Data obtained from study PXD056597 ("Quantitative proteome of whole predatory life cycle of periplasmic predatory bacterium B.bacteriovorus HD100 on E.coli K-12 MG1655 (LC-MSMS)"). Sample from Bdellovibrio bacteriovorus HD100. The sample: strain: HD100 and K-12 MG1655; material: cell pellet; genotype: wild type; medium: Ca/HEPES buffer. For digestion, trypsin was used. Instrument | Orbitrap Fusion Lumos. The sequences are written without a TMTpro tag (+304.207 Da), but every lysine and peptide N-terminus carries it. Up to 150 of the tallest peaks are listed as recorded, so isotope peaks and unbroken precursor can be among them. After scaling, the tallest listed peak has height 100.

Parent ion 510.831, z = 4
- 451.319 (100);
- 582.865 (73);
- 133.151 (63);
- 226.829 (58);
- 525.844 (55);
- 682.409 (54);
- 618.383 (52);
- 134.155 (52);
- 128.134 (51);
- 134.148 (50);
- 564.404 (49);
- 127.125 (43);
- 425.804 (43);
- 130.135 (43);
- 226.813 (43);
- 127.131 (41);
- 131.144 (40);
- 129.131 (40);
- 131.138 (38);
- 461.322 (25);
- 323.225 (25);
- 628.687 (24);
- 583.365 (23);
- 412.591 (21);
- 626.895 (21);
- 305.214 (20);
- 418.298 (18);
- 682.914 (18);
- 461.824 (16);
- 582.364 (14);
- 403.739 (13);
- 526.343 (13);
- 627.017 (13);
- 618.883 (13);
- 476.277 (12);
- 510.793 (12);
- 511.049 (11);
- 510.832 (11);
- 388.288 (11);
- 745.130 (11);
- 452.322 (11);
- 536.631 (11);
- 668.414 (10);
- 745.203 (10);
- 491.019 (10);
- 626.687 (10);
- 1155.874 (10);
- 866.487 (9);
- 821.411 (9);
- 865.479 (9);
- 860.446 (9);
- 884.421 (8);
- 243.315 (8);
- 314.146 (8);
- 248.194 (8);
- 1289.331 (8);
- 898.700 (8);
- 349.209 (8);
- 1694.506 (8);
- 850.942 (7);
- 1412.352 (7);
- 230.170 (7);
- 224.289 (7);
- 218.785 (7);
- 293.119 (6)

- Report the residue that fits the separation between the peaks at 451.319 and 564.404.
  It works out to 113.085, which fits leucine or isoleucine (L/I) (residue mass 113.084).

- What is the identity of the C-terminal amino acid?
  Lysine, symbol K.

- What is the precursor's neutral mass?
  That works out to 2039.295 Da: (m/z − 1.00728) × 4.

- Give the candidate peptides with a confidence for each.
  1. LKAENAQLIK (99%)

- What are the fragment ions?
  - 127.125: tag reporter
- 127.131: tag reporter
- 128.134: tag reporter
- 129.131: tag reporter
- 130.135: tag reporter
- 131.138: tag reporter
- 131.144: tag reporter
- 133.151: tag reporter
- 134.148: tag reporter
- 134.155: tag reporter
- 305.214: cleaved tag
- 314.146: internal-NAQ
- 418.298: b1
- 425.804: b2²⁺
- 451.319: y1
- 452.322: y1 13C
- 461.322: b3²⁺
- 461.824: b3²⁺ 13C
- 510.832: parent⁴⁺
- 525.844: b4²⁺
- 526.343: b4²⁺ 13C
- 564.404: y2
- 582.865: b5²⁺
- 583.365: b5²⁺ 13C
- 618.383: b6²⁺
- 618.883: b6²⁺ 13C
- 682.409: b7²⁺
- 682.914: b7²⁺ 13C

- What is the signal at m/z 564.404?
  At m/z 564.404 the ion is y2, which denotes the last 2 residues (IK), charge 1+.

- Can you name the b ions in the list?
  b1, b2, b3, b4, b5, b6 and b7.